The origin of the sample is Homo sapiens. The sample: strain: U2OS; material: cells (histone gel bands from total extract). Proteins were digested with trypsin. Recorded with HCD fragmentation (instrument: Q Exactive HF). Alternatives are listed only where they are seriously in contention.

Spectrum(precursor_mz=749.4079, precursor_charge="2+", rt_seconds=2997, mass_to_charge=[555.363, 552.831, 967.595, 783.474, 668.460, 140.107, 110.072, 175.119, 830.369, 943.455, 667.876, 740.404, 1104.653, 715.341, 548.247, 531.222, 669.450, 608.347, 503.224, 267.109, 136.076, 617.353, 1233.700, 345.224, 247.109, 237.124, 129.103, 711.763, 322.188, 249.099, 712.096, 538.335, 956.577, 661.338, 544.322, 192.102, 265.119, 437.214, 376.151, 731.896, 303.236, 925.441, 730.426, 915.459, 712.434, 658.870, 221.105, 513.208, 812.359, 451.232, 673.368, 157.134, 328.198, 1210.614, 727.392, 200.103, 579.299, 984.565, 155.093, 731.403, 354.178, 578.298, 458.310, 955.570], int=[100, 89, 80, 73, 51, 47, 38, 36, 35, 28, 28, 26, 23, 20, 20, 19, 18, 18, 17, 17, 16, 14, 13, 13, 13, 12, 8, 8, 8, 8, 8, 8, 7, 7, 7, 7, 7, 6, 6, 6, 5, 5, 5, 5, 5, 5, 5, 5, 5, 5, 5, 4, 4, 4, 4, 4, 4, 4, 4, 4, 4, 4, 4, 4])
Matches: {"YTEHK(+56.03)DIPLGIR": "90%"}
Chemical formula: C68H108N18O20 | Calculated monoisotopic mass: 1496.7987 Da | Precursor mass error: +1.7 ppm | Intensity explained: 76% | From protein: Nuclear protein localization protein 4 homolog (NPLOC4, Q8TAT6) | Residues: 256-267 | Neutral mass: 1496.801 Da
Assigned peaks: y1 at 175.119, y3 at 345.224, y4 at 458.310, y5 at 555.363, y7 at 783.474, y8 at 967.595, y9 at 1104.653, y9(2+) at 552.831, y10 at 1233.700, y10(2+) at 617.353, y11(2+) at 667.876, b2 at 265.119, b4 at 531.222, b5 at 715.341, b6 at 830.369, b7 at 943.455, b10 at 1210.614, y3-17 at 328.198, y5-17 at 538.335, y9-17(2+) at 544.322, y10-18(2+) at 608.347, y11-18(2+) at 658.870, b2-18 at 247.109, b3-18 at 376.151, b4-18 at 513.208, b6-18 at 812.359, b7-18 at 925.441, a2 at 237.124, a4 at 503.224, a7 at 915.459, precursor-18(2+) at 740.404, int. EH-18 at 249.099, int. EH at 267.109, int. HK(+56.03) at 322.188, int. HK(+56.03)D at 437.214, int. EHK(+56.03) at 451.232, H immonium at 110.072, Y immonium at 136.076